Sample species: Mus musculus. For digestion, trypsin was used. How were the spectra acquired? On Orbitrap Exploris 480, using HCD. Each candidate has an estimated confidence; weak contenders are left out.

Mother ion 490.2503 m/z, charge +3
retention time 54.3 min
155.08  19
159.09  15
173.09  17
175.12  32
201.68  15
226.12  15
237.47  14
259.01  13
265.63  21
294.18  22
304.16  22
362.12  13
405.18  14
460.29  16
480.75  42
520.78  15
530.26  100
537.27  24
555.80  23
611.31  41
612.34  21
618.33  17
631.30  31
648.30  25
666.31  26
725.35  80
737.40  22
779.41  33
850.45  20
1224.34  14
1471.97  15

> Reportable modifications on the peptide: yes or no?
No, there is none to report.

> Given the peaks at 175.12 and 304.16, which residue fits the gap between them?
The residue matching the gap of 129.04 is glutamate (E), residue mass 129.04.

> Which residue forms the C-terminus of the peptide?
R = arginine.

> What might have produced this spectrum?
- REPIDNLTPEER [high]

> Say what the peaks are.
175.12 -> y1, 265.63 -> y4++, 304.16 -> y2, 530.26 -> y4, 611.31 -> b5, 725.35 -> b6

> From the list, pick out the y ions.
y1, y2 and y4.

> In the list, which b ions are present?
b5 and b6.

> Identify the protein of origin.
RNA-binding protein 39 (Rbm39, Q8VH51), residues 139 to 150.

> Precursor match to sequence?
Calc. m/z 490.2512, error -1.8 ppm.